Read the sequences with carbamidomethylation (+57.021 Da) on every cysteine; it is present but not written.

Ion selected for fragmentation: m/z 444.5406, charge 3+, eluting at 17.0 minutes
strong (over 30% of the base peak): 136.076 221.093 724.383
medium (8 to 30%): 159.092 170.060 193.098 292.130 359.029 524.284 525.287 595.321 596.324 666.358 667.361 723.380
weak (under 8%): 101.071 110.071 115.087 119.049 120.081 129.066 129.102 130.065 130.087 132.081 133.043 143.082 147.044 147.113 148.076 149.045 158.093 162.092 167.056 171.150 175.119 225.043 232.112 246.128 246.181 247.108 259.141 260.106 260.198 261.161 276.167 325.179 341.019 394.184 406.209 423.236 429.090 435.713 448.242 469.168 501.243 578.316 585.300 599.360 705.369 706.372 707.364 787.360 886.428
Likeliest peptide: WCVVSDHEATK 0.90
PTMs: only the fixed ones | Theoretical neutral mass: 1330.5976 Da | Intensity explained: 9% | Backbone bonds with an ion: 5 of 10 | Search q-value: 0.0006 | Protein: Inhibitor of carbonic anhydrase (Inhca, Q9DBD0) | Organism: Mus musculus
Ions assigned:
159.092,imm. W
129.102,y1-H2O
787.360,y7
147.113,y1
886.428,y8
110.071,imm. H
130.087,y1-NH3
133.043,imm. C(cam)
394.184,y7++
585.300,y5
448.242,y4
Likely also present: YGAATFTR, 2+, precursor 443.72. Ions: y1 175.119, b2 221.093, y2 276.167, b3 292.130, y3 423.236, y4 524.284, y5 595.321, y6 666.358, y7 723.380

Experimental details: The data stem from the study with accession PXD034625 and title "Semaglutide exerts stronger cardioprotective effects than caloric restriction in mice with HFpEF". The origin of the sample is Mus musculus. Sample conditions: material: blood plasma. Proteolysis: trypsin. The spectra were recorded with HCD fragmentation.